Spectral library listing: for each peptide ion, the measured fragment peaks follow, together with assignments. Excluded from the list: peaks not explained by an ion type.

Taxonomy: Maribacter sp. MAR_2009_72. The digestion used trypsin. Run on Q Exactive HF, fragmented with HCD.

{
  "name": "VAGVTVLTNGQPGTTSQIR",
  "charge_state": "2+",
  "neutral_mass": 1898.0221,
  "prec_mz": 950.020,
  "mz": [171.113, 175.119, 183.112, 201.123, 228.134, 240.133, 258.145, 288.202, 299.208, 311.170, 327.201, 329.180, 400.254, 410.239, 428.249, 499.321, 503.292, 509.307, 527.318, 604.339, 622.390, 640.400, 723.437, 762.414, 841.450, 842.436, 859.461, 912.513, 941.501, 987.516, 1023.542, 1044.543, 1141.560, 1158.583, 1242.596, 1259.632, 1354.704, 1372.716, 1454.762, 1471.784, 1555.812, 1572.834],
  "i": [4, 7, 2, 4, 14, 3, 2, 3, 12, 11, 6, 5, 3, 25, 11, 4, 5, 11, 7, 6, 5, 3, 3, 4, 3, 4, 100, 3, 2, 9, 2, 26, 4, 30, 7, 55, 3, 44, 3, 13, 3, 15],
  "ann": ["b2", "y1", "internal VT-H2O", "internal VT", "b3", "internal GVT-H2O", "internal GVT", "y2", "a4", "internal LTN-H2O", "b4", "internal LTN", "a5", "b5-H2O", "b5", "a6", "y4", "b6-H2O", "b6", "y5", "b7-H2O", "b7", "b8-H2O", "y7", "y8-H2O", "y8-NH3", "y8", "b10", "precursor-NH3^2", "y9", "b11-NH3", "y10", "y11-NH3", "y11", "y12-NH3", "y12", "y13-H2O", "y13", "y14-NH3", "y14", "y15-NH3", "y15"]
}
P(correct): 99%